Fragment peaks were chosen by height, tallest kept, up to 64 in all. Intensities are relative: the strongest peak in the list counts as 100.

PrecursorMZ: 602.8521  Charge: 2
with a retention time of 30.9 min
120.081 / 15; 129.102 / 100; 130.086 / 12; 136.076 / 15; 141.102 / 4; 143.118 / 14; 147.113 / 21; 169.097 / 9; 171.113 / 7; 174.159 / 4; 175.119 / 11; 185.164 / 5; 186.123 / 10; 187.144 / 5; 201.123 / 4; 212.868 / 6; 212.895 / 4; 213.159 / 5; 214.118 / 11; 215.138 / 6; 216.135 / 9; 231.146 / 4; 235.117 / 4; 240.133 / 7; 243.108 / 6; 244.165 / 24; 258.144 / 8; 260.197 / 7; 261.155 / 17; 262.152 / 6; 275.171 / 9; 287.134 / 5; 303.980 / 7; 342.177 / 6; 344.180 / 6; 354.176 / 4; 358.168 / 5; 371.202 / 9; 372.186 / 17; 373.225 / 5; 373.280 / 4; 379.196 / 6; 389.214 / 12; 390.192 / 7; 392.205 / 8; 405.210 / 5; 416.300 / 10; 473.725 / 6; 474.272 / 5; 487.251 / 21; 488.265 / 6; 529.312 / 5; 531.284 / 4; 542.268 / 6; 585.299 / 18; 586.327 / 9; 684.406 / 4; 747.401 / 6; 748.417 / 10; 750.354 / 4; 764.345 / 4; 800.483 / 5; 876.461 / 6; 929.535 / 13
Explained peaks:
| m/z | ion |
|---|---|
| 120.081 | Imm-F |
| 129.102 | y1-H2O |
| 130.086 | y1-NH3 |
| 147.113 | y1 |
| 240.133 | b2-H2O |
| 258.144 | b2 |
| 260.197 | y2 |
| 405.210 | b3 |
| 474.272 | y8++ |
| 800.483 | y7 |
| 929.535 | y8-H2O |
Sequences that fit:
* KEFEVIAQIK | 75%
* FKETITQIPK | 10%
More than one sequence is compatible with the scan.
Measured neutral mass: 1203.690 Da

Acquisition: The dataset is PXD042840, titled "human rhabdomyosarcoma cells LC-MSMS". Sample organism: Homo sapiens. Sample conditions: strain: RD cell line; EV-A71 strain H; material: cells; medium: DMEM with 2% FBS; treatment: EV-A71 infection + vehicle (PBS); dose: MOI 0.01; time: 24 h. Digest: trypsin. Spectra were recorded on Q Exactive HF using HCD fragmentation.